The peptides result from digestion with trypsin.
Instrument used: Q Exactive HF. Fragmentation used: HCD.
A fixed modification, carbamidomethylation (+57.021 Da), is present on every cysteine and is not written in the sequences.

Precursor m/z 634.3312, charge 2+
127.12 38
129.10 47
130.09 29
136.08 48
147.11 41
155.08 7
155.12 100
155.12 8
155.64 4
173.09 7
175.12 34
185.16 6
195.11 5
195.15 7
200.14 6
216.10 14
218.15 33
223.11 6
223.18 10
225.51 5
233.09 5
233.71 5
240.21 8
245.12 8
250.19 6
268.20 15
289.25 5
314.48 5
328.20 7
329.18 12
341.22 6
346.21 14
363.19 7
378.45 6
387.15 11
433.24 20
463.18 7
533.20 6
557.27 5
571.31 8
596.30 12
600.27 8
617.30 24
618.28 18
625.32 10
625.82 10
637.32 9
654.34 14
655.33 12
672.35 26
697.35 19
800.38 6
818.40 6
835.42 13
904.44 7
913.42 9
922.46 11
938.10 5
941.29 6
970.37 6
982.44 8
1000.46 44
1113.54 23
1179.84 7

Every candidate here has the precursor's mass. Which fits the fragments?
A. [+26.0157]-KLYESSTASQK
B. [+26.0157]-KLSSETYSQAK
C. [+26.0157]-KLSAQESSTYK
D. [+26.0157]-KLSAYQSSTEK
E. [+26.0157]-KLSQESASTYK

B. Series b and y, matched ions: 8 for A, 16 for B, 7 for C, 7 for D and 7 for E.

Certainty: 0.90
Explained peaks: 127.12 a(1), 129.10 y(1)-H2O, 130.09 y(1)-NH3, 136.08 imm. Y, 147.11 y(1), 155.12 b(1), 200.14 y(2)-H2O, 216.10 internal SQ, 218.15 y(2), 240.21 a(2), 250.19 b(2)-H2O, 268.20 b(2), 328.20 y(3)-H2O, 329.18 y(3)-NH3, 346.21 y(3), 433.24 y(4), 557.27 y(10)++, 571.31 b(5), 596.30 y(5), 625.32 parent-H2O++, 625.82 parent-NH3++, 654.34 b(6)-H2O, 655.33 b(6)-NH3, 672.35 b(6), 697.35 y(6), 818.40 b(7)-NH3, 835.42 b(7), 904.44 b(8)-H2O, 913.42 y(8), 922.46 b(8), 982.44 y(9)-H2O, 1000.46 y(9), 1113.54 y(10)